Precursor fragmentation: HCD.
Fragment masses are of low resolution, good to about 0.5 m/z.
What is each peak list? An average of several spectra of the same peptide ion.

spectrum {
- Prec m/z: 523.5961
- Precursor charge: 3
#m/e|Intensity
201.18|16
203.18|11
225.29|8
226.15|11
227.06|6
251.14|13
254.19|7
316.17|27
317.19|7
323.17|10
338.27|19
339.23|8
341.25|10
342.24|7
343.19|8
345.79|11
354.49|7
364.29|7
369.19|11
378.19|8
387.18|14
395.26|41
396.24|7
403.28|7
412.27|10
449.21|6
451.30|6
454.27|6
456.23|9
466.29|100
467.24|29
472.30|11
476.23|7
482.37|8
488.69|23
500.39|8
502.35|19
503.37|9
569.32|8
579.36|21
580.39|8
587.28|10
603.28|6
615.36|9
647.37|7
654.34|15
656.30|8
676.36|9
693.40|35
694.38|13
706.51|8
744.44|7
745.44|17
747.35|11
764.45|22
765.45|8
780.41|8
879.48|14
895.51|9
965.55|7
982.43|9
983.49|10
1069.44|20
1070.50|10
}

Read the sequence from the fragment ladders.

The precursor appears at m/z 523.5961 with charge 3+; its neutral mass is 1567.766 Da.

y series (read from the C-terminus; start 19.018, water plus a proton):
y2 338.27: +319.25 = a gap that could be R + Y
y3 395.26: +56.99 = G
y4 466.29: +71.03 = A
y5 579.36: +113.07 = L/I
y6 693.40: +114.04 = N
y7 764.45: +71.05 = A
y8 895.51: +131.06 = M
y9 982.43: +86.92 = S
y10 1069.44: +87.01 = S
From the last y ion up to MH+: 499.33 = a gap of unknown composition

b series, N-terminal end first, starting from the mass of a proton (1.007):
b2 201.18: +200.17 = a gap that could be A + E, or C + P, or L/I + S, or T + V
b3 316.17: +114.99 = D
b4 387.18: +71.01 = A
b5 500.39: +113.21 = L/I
b6 587.28: +86.89 = S

These steps get as far as [gap 200.17]DALSSMANLAG[gap 319.25], leaving the gaps open. L = Leu or Ile.

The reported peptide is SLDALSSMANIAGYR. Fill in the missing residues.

The gap of 200.17 is SL, calculated 200.116.
The gap of 319.25 is YR, calculated 319.164.
Peptide mass: 1567.766 Da (calculated).

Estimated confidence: 99%
Peak labels:
- b2, 201.18
- b3, 316.17
- y2, 338.27
- b4-H2O, 369.19
- y3-NH3, 378.19
- b4, 387.18
- y3, 395.26
- y3+i, 396.24
- b8²⁺, 403.28
- y4-NH3, 449.21
- y4, 466.29
- y4+i, 467.24
- a5, 472.30
- b5-H2O, 482.37
- b5, 500.39
- b6-H2O, 569.32
- y5, 579.36
- y5+i, 580.39
- b6, 587.28
- b7-H2O, 656.30
- y6, 693.40
- y6+i, 694.38
- y7, 764.45
- y7+i, 765.45
- y8, 895.51
- y9-NH3, 965.55
- y9, 982.43
- y10, 1069.44
- y10+i, 1070.50